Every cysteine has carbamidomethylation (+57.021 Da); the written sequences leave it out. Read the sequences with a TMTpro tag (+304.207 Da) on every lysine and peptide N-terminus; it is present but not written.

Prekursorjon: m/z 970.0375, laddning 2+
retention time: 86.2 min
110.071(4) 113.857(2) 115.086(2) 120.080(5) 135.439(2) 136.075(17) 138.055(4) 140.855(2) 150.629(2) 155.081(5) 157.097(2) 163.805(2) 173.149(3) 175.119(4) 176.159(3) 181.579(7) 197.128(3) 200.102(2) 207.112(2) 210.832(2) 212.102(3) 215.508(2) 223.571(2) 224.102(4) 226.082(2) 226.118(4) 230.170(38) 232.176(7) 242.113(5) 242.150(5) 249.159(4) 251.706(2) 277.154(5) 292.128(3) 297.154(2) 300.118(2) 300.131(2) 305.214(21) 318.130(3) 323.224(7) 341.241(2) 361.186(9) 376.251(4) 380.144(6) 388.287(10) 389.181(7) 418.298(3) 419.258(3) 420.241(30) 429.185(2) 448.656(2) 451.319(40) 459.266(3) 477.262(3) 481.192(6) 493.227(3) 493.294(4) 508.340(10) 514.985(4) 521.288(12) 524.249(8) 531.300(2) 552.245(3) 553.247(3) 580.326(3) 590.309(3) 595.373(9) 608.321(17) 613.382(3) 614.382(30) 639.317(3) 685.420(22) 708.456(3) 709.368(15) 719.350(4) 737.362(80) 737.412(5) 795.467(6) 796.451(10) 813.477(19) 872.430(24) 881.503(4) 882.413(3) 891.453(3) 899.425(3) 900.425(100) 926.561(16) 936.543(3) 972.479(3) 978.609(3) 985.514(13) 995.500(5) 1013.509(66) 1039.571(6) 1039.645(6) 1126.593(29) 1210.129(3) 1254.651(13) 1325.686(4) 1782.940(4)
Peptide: DTSEYIIQAYK
Match confidence: secure, 99%
Precursor mass error: +0.5 ppm
Explained intensity: 70%
Backbone bonds with an ion: 10 of 10
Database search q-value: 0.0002
Protein's organism: Mus musculus
Ion assignments:
136.075  imm(Y)
200.102  int QA
242.150  int IQ
249.159  int YI-28
277.154  int YI
300.118  int TSE-18
305.214  whole tag
318.130  int TSE
380.144  int SEY
420.241  b1
451.319  y1
481.192  int TSEY
493.227  int SEYI
493.294  a2
521.288  b2
580.326  a3
590.309  b3-18
608.321  b3
614.382  y2
685.420  y3
709.368  a4
719.350  b4-18
737.362  b4
795.467  y4-18
796.451  y4-17
813.477  y4
872.430  a5
882.413  b5-18
900.425  b5
926.561  y5
985.514  a6
995.500  b6-18
1013.509  b6
1039.645  y6
1126.593  b7
1254.651  b8
1325.686  b9

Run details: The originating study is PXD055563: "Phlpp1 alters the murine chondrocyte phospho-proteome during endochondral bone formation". Organism(s): Mus musculus. Proteolytic enzyme: trypsin. Tandem mass spectra were obtained on Orbitrap Fusion Lumos.